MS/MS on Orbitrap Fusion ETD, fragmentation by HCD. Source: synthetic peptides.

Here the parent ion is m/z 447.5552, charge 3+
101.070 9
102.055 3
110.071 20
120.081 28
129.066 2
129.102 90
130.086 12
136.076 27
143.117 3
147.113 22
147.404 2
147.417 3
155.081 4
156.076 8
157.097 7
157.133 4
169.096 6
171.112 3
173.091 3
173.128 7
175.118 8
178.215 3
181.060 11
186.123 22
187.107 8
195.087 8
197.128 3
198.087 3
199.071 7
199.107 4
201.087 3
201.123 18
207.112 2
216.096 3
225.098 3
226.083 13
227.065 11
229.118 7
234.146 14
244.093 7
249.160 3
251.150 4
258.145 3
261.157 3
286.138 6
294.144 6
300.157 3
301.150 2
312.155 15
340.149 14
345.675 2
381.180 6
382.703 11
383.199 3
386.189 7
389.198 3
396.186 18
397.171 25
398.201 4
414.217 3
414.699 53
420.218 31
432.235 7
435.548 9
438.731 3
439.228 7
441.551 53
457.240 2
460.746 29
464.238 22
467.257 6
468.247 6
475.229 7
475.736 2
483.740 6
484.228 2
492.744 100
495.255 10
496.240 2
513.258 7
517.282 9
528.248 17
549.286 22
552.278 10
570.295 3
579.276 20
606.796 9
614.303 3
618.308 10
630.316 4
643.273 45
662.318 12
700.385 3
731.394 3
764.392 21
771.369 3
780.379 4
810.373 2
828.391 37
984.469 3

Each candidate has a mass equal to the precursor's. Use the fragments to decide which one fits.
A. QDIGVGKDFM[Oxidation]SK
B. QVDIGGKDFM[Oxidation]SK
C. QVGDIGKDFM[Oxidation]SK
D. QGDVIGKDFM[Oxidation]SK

A fits best. Series b and y, matched ions: 14 for A, 12 for B, 12 for C and 12 for D.

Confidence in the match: 0.99
Ion assignments: y1 +K (147.113) | y2 +S (234.146) | y3 +M[Oxidation] (381.180) | y4 +F (528.248) | y5 +D (643.273) | y6 +K (771.369) | y6++ (386.189) | y7 +G (828.391) | y7++ (414.699) | y8++ +V (464.238) | y9++ +G (492.744) | y10++ +I (549.286) | y11++ +D (606.796) | b2 +QD (244.093) | y1-H2O (129.102) | y1-NH3 (130.086) | y5-CH4SO (579.276) | y7-CH4SO (764.392) | y7-H2O (810.373) | y7-CH4SO++ (382.703) | y8-CH4SO++ (432.235) | y9-CH4SO++ (460.746) | y9-H2O++ (483.740) | y9-NH3++ (484.228) | y10-CH4SO++ (517.282) | b2-H2O (226.083) | b2-NH3 (227.065) | b3-NH3 (340.149) | b4-H2O (396.186) | b4-NH3 (397.171) | b5-H2O (495.255) | b5-NH3 (496.240) | b6-H2O (552.278) | b8-H2O++ (398.201) | a1 (101.070) | a2 (216.096) | parent-H2O+++ (441.551) | int. IG-CO (143.117) | int. GV (157.097) | int. IG (171.112) | int. GK (186.123) | int. DI-CO (201.123) | int. DI (229.118) | int. DIG (286.138) | int. GKD (301.150) | imm F (120.081) | y7-CH4SO++ isotope (383.199)